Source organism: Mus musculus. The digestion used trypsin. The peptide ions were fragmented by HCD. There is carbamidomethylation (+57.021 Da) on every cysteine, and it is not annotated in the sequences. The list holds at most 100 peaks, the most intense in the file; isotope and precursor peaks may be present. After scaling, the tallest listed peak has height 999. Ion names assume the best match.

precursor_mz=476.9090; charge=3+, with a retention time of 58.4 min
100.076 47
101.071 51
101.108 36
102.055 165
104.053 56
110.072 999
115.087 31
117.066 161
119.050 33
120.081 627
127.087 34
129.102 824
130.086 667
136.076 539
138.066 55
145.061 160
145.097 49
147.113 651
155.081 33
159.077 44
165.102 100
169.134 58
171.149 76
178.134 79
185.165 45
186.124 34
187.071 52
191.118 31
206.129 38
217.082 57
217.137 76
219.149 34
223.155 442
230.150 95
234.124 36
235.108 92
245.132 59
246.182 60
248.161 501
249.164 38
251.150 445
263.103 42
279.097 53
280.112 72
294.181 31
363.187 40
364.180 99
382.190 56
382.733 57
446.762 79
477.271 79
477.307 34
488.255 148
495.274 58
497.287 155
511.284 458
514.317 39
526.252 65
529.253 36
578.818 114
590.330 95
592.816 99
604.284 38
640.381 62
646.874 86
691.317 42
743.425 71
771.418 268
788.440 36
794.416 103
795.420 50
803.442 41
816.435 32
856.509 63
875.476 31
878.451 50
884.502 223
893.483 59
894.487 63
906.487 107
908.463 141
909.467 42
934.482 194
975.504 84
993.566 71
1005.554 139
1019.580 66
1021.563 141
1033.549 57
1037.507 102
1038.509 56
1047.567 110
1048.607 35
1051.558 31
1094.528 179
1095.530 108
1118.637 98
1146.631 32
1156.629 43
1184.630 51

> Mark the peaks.
147.113 -> y1 +K, 248.161 -> y2 +T, 363.187 -> y3 +D, 526.252 -> y4 +Y, 145.061 -> b2 +SG, 691.317 -> b6, 129.102 -> y1-H2O, 130.086 -> y1-NH3, 230.150 -> y2-H2O, 117.066 -> a2, 101.108 -> imm. K, 102.055 -> imm. E, 120.081 -> imm. F, 136.076 -> imm. Y, 249.164 -> y2 M+1

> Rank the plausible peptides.
SGENFRLVYDTK
Estimated confidence: confident, 99%
Likely interfering peptide: HLMLLRQEYVK [z=3] - 246.182 -> y2, 251.150 -> b2, 382.190 -> b3, 495.274 -> b4, 1021.563 -> b8, 1184.630 -> b9